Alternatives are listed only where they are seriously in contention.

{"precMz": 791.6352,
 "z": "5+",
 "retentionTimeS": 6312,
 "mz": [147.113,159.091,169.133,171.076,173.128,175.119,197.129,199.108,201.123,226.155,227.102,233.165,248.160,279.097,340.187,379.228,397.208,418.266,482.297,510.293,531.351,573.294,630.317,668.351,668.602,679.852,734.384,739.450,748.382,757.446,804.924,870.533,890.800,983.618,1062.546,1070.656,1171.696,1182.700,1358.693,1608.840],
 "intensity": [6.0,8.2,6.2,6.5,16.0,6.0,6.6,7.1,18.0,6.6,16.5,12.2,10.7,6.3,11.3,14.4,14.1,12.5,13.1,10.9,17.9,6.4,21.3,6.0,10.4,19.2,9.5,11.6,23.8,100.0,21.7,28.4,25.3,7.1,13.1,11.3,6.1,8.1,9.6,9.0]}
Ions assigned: y1+ at 147.113, y2+ at 248.160, y4+ at 418.266, y5+ at 531.351, y7+ at 757.446, y7++ at 379.228, y8+ at 870.533, y9+ at 983.618, y10+ at 1070.656, y11+ at 1171.696, b10++ at 573.294, b11++ at 630.317, b12+ at 1358.693, b12++ at 679.852, b13++ at 748.382, b14+ at 1608.840, b14++ at 804.924, b24+++ at 890.800, y4-NH3++ at 201.123, a2+ at 233.165, internal PE-CO at 199.108, internal PK at 226.155, internal PE at 227.102, internal YD at 279.097, internal LPE at 340.187, internal PELG at 397.208, internal PELGI at 510.293
Candidates, best first:
- FLGNRHSSFVNVHLPKLSISGTYDLTSILPELGITK - 0.90
Modifications: none
Molecular formula: C181H289N47O52
Theoretical neutral mass: 3953.1415 Da
Share of listed intensity explained: 79%
Bond coverage: 15 of 35
Precursor neutral mass: 3953.140 Da
Residues whose order the peaks leave open: F1-V10, P15-D24, P30-E31, G33-I34

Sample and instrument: Sample: Equus caballus. The study examines systemic proteome changes in early equine pregnancy by comparing blood plasma from pregnant and non-pregnant Thoroughbred mares at day 14 after ovulation. Plasma results were aligned with proteomes of uterine fluid (histotroph) and conceptus yolk sac fluid from 14-day pregnant mares. Plasma lysed in Na2CO3 with inhibitors, sonicated, urea/thiourea denatured, reduced (DTT), alkylated (iodoacetamide), Lys-C/trypsin digested, lipids precipitated with formic acid, desalted; processed in batches of 12; LC-MS/MS on Orbitrap (Exactive Plus / Exploris 480). Proteins were digested with trypsin. Spectra were acquired by HCD fragmentation.